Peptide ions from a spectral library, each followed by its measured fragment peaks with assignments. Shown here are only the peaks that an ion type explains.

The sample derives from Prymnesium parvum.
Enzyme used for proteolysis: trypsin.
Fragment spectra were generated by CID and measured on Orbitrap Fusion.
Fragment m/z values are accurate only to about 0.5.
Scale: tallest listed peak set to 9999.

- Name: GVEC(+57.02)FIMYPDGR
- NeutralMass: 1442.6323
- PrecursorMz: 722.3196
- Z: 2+
232.2/1343[y2] 286.2/550[b3] 444.2/9823[y4] 579.8/662[y9 2+] 589.3/563[y5-H2O]
593.2/1670[b5] 607.3/9999[y5] 644.3/615[y10 2+] 706.4/4824[b6] 713.4/967[p-H2O 2+]
738.3/7153[y6] 837.4/8495[b7] 851.4/2788[y7] 982.5/788[b8-H2O] 998.5/969[y8]
1000.4/9267[b8] 1001.3/859[b8 M+1]
How sure: 99%

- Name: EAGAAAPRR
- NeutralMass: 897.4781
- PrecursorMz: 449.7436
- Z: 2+
175.1/1031[y1] 201.1/1049[b2] 240.1/616[b3-H2O] 258.1/2268[b3] 311.1/403[b4-H2O]
329.2/2291[b4] 385.1/1790[y8 2+] 400.2/4813[b5] 401.4/409[b5 M+1] 440.6/9999[p-H2O 2+]
570.4/5373[y5] 696.4/628[a8] 724.4/1210[b8]
How sure: 95%

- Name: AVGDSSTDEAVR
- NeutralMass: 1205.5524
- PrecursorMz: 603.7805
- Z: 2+
175.3/1488[y1] 274.3/1451[y2] 343.2/3386[b4] 345.2/2271[y3] 430.2/3656[b5]
568.4/2597[y11 2+] 589.4/1685[y5] 595.2/7595[p-H2O 2+] 777.3/1577[y7] 864.5/2431[y8]
979.4/2246[y9] 1032.5/1380[b11] 1036.6/9999[y10] 1037.4/2253[y10 M+1]
How sure: 99%